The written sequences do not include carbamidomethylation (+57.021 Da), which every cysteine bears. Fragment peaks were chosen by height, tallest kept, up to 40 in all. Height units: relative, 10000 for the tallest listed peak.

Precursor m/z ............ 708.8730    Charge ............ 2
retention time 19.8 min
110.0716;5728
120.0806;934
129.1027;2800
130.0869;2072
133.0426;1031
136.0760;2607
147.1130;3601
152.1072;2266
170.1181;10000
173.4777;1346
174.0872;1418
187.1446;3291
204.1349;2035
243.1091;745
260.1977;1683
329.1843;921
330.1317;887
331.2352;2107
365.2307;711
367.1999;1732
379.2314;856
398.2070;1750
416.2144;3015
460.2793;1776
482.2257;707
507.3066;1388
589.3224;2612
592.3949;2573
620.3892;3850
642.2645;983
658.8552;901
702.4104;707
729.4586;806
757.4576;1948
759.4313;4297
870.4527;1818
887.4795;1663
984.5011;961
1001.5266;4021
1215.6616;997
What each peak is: y1-H2O 129.1027, y1-NH3 130.0869, y1 147.1130, a2 174.0872, int. NQ 243.1091, y2 260.1977, int. K[+86.0368]N 329.1843, int. EEA 330.1317, y3 331.2352, b3-H2O 398.2070, b3 416.2144, y4 460.2793, y5 589.3224, y6 702.4104, y7 759.4313, y8-NH3 870.4527, y8 887.4795, y9-NH3 984.5011, y9 1001.5266, y10 1215.6616
Candidate sequences:
1. NSK[+86.0368]NQGIEEALK	very likely
Calculated mass: 1415.7256 Da
Mass error: +4.1 ppm
Bond coverage: 10 of 11
Source protein: Vinculin (Vcl, Q64727)
Measured neutral mass: 1415.731 Da

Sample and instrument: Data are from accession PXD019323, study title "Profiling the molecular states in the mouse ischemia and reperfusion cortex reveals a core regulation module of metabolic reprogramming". Species sampled: Mus musculus. The study examines how lactate accumulating during the ischemia stage of ischemic stroke affects brain injury through protein lysine lactylation. Label-free proteome and lactylproteome profiling compared mouse ischemic cortex from sham mice, mice after 6 h ischemia, and mice after 1.5 h ischemia plus 24 h reperfusion, with three replicates per group. Peptides were generated by digestion with trypsin. The spectra come from Q Exactive Plus, and fragmentation was by HCD.